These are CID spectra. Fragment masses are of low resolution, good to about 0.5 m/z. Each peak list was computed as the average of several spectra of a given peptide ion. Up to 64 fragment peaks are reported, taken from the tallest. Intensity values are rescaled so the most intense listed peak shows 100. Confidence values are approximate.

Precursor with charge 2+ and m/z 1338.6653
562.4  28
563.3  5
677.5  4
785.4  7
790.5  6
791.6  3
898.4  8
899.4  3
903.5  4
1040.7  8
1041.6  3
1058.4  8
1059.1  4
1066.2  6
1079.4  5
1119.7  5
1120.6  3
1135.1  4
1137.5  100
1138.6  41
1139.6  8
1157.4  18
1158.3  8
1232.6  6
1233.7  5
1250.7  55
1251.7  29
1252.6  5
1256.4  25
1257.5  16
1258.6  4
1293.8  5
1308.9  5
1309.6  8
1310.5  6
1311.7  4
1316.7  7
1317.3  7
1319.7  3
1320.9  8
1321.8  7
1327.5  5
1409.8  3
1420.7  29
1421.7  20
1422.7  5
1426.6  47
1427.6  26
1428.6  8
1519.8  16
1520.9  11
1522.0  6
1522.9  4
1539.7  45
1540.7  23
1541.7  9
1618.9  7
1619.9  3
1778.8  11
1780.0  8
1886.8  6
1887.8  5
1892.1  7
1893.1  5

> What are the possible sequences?
TC(cam)EEHQLC(cam)VVAVLPHILDTGATGR
Assignment confidence: 0.99

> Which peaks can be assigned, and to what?
562.4: y6; 563.3: y6 isotope; 790.5: y8; 791.6: y8 isotope; 898.4: b7; 899.4: b7 isotope; 903.5: y9; 1058.4: b8; 1137.5: y11; 1138.6: y11 isotope; 1157.4: b9; 1158.3: b9 isotope; 1232.6: y12-H2O; 1250.7: y12; 1251.7: y12 isotope; 1256.4: b10; 1257.5: b10 isotope; 1309.6: b11-H2O; 1327.5: b11; 1420.7: y14; 1421.7: y14 isotope; 1426.6: b12; 1427.6: b12 isotope; 1519.8: y15; 1520.9: y15 isotope; 1539.7: b13; 1540.7: b13 isotope; 1618.9: y16; 1619.9: y16 isotope; 1778.8: y17; 1780.0: y17 isotope; 1886.8: b16; 1887.8: b16 isotope; 1892.1: y18; 1893.1: y18 isotope

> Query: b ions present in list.
b7, b8, b9, b10, b11, b12, b13 and b16.

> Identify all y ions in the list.
y6, y8, y9, y11, y12, y14, y15, y16, y17 and y18.

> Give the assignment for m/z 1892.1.
Identity of m/z 1892.1: y18 - the last 18 residues (LCVVAVLPHILDTGATGR), charge 1+.